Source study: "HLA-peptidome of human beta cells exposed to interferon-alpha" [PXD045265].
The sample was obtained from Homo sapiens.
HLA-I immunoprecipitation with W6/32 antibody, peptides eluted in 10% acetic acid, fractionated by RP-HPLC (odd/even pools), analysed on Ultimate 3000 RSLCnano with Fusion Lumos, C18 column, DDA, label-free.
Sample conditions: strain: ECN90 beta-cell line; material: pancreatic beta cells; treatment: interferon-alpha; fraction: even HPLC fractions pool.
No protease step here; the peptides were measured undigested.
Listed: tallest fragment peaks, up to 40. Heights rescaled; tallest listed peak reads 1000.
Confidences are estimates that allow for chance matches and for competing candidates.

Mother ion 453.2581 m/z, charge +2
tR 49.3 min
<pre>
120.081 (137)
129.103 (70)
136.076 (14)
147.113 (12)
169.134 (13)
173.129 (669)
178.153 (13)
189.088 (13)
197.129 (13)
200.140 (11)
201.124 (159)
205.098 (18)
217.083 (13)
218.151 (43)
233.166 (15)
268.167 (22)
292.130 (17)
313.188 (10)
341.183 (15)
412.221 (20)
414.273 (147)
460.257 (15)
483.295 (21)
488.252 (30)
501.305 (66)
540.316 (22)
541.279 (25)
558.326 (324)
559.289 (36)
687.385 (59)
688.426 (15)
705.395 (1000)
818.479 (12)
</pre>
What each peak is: 147.113 is y1; 218.151 is y2; 414.273 is y4; 501.305 is y5; 558.326 is y6; 705.395 is y7; 818.479 is y8; 201.124 is b2; 129.103 is y1-H2O; 200.140 is y2-H2O; 483.295 is y5-H2O; 540.316 is y6-H2O; 687.385 is y7-H2O; 173.129 is a2; 169.134 is int. PV-CO; 197.129 is int. PV; 205.098 is int. FG; 268.167 is int. PVA; 292.130 is int. FGS; 341.183 is int. GSPV; 120.081 is imm(F)
Match: SLFGSPVAK, probability 0.99
Modifications: none | Molecular formula: C42H68N10O12 | Error: -0.2 ppm | Share of listed intensity explained: 93% | Taxon: Homo sapiens | Precursor neutral mass: 904.502 Da | Residues whose order the peaks leave open: P6-V7